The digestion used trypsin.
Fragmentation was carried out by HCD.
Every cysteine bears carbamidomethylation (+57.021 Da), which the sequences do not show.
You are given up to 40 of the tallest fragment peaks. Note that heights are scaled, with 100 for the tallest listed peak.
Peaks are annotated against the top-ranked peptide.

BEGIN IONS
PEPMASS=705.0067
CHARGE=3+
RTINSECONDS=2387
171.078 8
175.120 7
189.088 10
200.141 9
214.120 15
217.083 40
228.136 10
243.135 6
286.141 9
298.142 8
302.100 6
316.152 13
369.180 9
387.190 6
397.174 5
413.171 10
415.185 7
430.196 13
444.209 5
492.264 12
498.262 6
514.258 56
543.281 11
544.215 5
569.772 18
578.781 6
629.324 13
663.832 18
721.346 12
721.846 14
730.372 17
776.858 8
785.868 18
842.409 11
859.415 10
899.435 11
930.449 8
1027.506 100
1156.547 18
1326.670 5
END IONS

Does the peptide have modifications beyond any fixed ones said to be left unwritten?
Yes. Reportable: deamidation on N7.

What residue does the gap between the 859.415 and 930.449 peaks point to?
The residue mass of alanine (A) is 71.037, which matches the gap of 71.034.

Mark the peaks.
y1 at 175.120 | a2 at 189.088 | int. NL-CO at 200.141 | int. VN at 214.120 | b2 at 217.083 | int. NL at 228.136 | int. LE at 243.135 | int. N[Deamidated]GL at 286.141 | b3-H2O at 298.142 | int. EN[Deamidated]G at 302.100 | b3 at 316.152 | b4-NH3 at 413.171 | int. LEN[Deamidated]G at 415.185 | b4 at 430.196 | y4 at 492.264 | y9^2 at 514.258 | b5 at 543.281 | y10-H2O^2 at 569.772 | y10^2 at 578.781 | y5 at 629.324 | y12^2 at 663.832 | y13^2 at 721.346 | y13^2 isotope at 721.846 | y6 at 730.372 | y14-H2O^2 at 776.858 | y14^2 at 785.868 | y15^2 at 842.409 | y7 at 859.415 | y16^2 at 899.435 | y8 at 930.449 | y9 at 1027.506 | y10 at 1156.547

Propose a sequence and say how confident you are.
- TDVNLEN[Deamidated]GLEPAETHSMVR	high, 99%